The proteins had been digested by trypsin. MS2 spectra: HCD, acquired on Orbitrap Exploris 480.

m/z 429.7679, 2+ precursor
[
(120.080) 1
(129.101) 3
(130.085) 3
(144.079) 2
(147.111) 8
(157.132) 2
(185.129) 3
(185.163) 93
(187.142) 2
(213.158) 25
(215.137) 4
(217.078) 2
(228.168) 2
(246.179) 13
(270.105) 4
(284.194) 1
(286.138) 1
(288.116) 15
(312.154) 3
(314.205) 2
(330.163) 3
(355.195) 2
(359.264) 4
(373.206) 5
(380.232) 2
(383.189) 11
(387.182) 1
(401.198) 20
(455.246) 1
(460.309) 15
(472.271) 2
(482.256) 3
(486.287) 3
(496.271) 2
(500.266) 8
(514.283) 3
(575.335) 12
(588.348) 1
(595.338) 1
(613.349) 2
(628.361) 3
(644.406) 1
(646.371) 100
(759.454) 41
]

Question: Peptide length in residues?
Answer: Peptide length = 8 residues.

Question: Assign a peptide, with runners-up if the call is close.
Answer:
1. VLADTLVK | almost certain

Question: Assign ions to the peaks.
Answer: 646.371: y6, 185.163: a2, 759.454: y7, 213.158: b2, 401.198: internal LADT, 460.309: y4, 288.116: internal ADT, 246.179: y2, 575.335: y5, 147.111: y1, 500.266: b5, 270.105: internal ADT-H2O, 359.264: y3, 215.137: internal TL, 129.101: y1-H2O, 130.085: y1-NH3, 330.163: internal DTL, 482.256: b5-H2O, 628.361: y6-H2O, 312.154: internal DTL-H2O, 472.271: a5, 314.205: internal TLV, 613.349: b6, 380.232: y7(2+), 187.142: internal TL-CO, 228.168: y2-H2O, 217.078: internal DT, 284.194: b3, 595.338: b6-H2O

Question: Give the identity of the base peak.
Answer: The signal at m/z 646.371 is annotated y6: the last 6 residues (ADTLVK), charge 1+.

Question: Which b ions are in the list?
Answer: b2, b3, b5 and b6.